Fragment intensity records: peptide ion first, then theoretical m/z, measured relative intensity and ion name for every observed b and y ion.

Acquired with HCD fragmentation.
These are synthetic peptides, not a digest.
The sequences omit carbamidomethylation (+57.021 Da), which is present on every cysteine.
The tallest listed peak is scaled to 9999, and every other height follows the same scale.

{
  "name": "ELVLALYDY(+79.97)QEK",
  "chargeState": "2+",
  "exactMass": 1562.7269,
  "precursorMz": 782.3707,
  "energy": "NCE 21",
  "peakList": [[147.1128, 700, "y1"], [243.1339, 2500, "b2"], [342.2024, 3701, "b3"], [455.2864, 1999, "b4"], [526.3235, 3300, "b5"], [611.7732, 1899, "y9++"], [639.4076, 3501, "b6"], [647.2437, 600, "y4"], [661.3074, 2199, "y10++"], [762.2706, 2800, "y5"], [802.4709, 900, "b7"], [925.3339, 9999, "y6"], [1038.4180, 7099, "y7"], [1109.4551, 7699, "y8"], [1222.5392, 3999, "y9"], [1321.6075, 1000, "y10"]]
}

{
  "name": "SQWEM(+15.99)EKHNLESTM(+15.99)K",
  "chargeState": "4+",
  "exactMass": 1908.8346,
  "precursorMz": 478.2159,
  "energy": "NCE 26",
  "peakList": [[147.1128, 500, "y1"], [216.0979, 3701, "b2"], [294.1482, 200, "y2"], [395.1959, 200, "y3"], [419.7024, 100, "y7++"], [433.8644, 100, "b10+++"], [460.5480, 200, "y11+++"], [482.2279, 1999, "y4"], [488.2318, 200, "y8++"], [503.5622, 800, "y12+++"], [552.2793, 300, "y9++"], [565.5886, 9999, "y13+++"], [593.7509, 600, "b9++"], [608.2748, 300, "y14+++"], [611.2705, 2199, "y5"], [616.8006, 200, "y10++"], [690.3183, 1000, "y11++"], [724.3546, 400, "y6"], [754.8396, 1000, "y12++"], [838.3975, 300, "y7"]]
}

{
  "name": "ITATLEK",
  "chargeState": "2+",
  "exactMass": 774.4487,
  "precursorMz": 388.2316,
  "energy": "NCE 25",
  "peakList": [[147.1128, 400, "y1"], [215.1390, 2199, "b2"], [276.1554, 600, "y2"], [331.6896, 200, "y6++"], [387.2238, 200, "b4"], [389.2395, 500, "y3"], [490.2871, 900, "y4"], [561.3243, 7001, "y5"], [662.3719, 9999, "y6"]]
}